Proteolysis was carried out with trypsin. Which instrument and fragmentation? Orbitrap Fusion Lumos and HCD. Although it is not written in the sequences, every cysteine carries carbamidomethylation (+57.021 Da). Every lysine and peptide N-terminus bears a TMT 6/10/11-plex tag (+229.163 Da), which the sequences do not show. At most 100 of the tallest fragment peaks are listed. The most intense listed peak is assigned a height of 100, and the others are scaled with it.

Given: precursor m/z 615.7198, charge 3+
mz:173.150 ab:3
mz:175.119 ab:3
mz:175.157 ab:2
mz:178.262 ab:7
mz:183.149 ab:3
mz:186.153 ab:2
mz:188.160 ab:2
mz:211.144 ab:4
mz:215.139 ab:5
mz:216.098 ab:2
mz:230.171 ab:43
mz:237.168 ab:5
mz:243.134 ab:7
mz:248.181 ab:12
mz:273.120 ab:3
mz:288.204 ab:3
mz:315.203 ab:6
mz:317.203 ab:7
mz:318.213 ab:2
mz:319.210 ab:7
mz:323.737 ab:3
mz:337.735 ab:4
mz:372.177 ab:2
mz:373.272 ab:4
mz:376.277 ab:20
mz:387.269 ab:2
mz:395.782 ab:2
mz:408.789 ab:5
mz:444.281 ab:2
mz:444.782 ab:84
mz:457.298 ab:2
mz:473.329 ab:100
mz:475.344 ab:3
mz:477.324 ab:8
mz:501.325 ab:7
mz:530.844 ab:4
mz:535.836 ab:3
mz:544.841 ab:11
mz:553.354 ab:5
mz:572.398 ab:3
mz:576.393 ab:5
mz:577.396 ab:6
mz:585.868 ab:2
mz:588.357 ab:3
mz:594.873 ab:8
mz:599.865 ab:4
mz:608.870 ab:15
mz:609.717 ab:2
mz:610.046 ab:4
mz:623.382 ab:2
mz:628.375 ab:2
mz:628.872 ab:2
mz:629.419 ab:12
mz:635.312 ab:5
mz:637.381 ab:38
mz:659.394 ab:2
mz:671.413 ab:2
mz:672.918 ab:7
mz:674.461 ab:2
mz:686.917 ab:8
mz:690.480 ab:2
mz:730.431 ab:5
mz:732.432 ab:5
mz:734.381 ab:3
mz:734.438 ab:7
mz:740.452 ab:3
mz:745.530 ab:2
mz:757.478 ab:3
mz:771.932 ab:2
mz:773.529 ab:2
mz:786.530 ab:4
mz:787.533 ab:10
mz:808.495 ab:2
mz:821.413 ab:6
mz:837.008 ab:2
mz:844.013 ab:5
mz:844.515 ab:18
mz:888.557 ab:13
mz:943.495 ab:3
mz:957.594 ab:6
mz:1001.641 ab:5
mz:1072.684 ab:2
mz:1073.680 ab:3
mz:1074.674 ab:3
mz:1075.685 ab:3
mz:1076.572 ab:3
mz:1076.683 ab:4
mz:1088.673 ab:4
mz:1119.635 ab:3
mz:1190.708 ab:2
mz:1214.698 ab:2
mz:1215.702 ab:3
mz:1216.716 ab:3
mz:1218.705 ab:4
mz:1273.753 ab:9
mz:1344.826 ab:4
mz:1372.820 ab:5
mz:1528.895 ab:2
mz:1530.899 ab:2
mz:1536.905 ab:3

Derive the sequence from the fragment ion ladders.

The precursor m/z of 615.7198 at charge 3+ translates to a neutral mass of 1844.138 Da.

y ladder as read from the C-terminus, with water plus a proton (19.018) as the base:
y1 376.277: +357.259 = K(+229.16)
y2 473.329: +97.052 = P
y3 572.398: +99.069 = V
y4 629.419: +57.021 = G
y5 757.478: +128.059 = Q
y6 844.515: +87.037 = S
y7 957.594: +113.079 = L/I
Last y -> MH+ (whole peptide): 887.55 = a stretch of undetermined residues

b-ion ladder, read starting at the N-terminus, from a single proton (1.007):
b1 317.203: +316.196 = S with the terminal +229.16
b2 674.461: +357.258 = K(+229.16)
b3 773.529: +99.068 = V
b4 888.557: +115.028 = D
b5 1001.641: +113.084 = L/I
b6 1088.673: +87.032 = S
b8 1273.753: +185.080 = a gap that fits A + N, or G + Q (order open)
b9 1372.820: +99.067 = V
Remainder from the last b ion to MH+ minus water: 454.31 = a gap that fits K(+229.16) + P (order open)

The sequence assigned to this spectrum is SKVDISQGVPK, and its computed mass is 1844.134 Da. These steps cannot tell L from I.

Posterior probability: 99%
Ions assigned: 376.277: y1, 473.329: y2, 237.168: y2^2, 572.398: y3, 629.419: y4, 757.478: y5, 844.515: y6, 957.594: y7, 317.203: b1, 674.461: b2, 337.735: b2^2, 773.529: b3, 387.269: b3^2, 888.557: b4, 444.782: b4^2, 1001.641: b5, 501.325: b5^2, 1088.673: b6, 544.841: b6^2, 608.870: b7^2, 1273.753: b8, 637.381: b8^2, 1372.820: b9, 686.917: b9^2, 740.452: y5-NH3, 535.836: b6-H2O^2, 599.865: b7-H2O^2, 628.375: b8-H2O^2, 628.872: b8-NH3^2, 745.530: a3, 1344.826: a9, 609.717: prec-H2O^3, 610.046: prec-NH3^3, 216.098: internal SQ, 273.120: internal SQG, 230.171: intact tag